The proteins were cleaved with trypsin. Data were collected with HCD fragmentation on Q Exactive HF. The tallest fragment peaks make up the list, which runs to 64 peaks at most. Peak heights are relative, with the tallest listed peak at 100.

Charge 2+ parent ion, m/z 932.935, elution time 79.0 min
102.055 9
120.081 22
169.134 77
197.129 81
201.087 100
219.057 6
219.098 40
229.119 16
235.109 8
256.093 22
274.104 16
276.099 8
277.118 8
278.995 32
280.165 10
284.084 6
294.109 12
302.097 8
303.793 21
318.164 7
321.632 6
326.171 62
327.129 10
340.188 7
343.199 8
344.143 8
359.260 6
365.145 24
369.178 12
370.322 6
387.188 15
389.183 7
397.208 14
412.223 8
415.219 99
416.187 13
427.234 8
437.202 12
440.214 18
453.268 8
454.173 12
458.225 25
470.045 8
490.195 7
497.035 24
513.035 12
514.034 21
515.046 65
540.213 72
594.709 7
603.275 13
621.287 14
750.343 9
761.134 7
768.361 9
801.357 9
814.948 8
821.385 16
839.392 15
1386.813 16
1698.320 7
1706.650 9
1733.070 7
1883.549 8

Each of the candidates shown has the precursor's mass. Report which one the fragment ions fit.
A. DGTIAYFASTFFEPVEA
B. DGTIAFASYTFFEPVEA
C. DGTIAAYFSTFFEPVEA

A
Compare the matched b and y ions: 9 for A, 6 for B and 7 for C.

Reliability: 0.99
Peak annotations: 102.055 (Imm-E), 120.081 (Imm-F), 201.087 (y2-H2O), 219.098 (y2), 256.093 (b3-H2O), 274.104 (b3), 318.164 (y3), 326.171 (int EPV), 343.199 (int GTIA), 369.178 (b4-H2O), 387.188 (b4), 397.208 (y4-H2O), 415.219 (y4), 440.214 (b5-H2O), 458.225 (b5), 603.275 (b6-H2O), 621.287 (b6), 750.343 (b7-H2O), 768.361 (b7), 821.385 (b8-H2O), 839.392 (b8)